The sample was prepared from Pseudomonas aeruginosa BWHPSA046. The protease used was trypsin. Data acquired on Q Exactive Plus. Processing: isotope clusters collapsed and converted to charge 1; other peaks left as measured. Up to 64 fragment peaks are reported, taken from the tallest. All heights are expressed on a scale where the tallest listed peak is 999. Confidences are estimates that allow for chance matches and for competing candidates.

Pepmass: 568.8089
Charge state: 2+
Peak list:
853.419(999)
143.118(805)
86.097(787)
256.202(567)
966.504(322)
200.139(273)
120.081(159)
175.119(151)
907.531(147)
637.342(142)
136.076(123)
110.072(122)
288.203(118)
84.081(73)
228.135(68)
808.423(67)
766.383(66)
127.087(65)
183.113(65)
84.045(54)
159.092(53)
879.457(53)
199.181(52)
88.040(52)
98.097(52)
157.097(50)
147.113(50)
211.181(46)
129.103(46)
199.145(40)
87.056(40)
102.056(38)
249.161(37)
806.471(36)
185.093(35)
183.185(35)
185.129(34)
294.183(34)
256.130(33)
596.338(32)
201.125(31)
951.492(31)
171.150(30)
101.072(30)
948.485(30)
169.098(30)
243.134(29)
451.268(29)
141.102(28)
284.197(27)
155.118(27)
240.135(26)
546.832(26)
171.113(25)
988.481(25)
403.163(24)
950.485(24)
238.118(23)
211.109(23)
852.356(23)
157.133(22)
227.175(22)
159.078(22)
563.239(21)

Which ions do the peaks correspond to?
- y1 +R, 175.119
- y2 +L, 288.203
- y3 +Y, 451.268
- y4 +W, 637.342
- y5 +E, 766.383
- y6 +S, 853.419
- y7 +L, 966.504
- b1 +(+57.02)-L, 171.113
- b2 +L, 284.197
- y7-18, 948.485
- a1, 143.118
- a2, 256.202
- internal-LS-18, 183.113
- internal-LS, 201.125
- internal-SEW, 403.163
- imm. E-18, 84.045
- imm. L/I, 86.097
- imm. E, 102.056
- imm. Y, 136.076
- imm. W, 159.092

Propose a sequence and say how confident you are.
#1 (+57.02)-LLSEWYLR [90%]

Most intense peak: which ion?
The m/z 853.419 peak is y6, meaning the last 6 residues (SEWYLR), charge 1+.

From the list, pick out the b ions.
b1 and b2.

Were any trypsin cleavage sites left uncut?
No site was missed.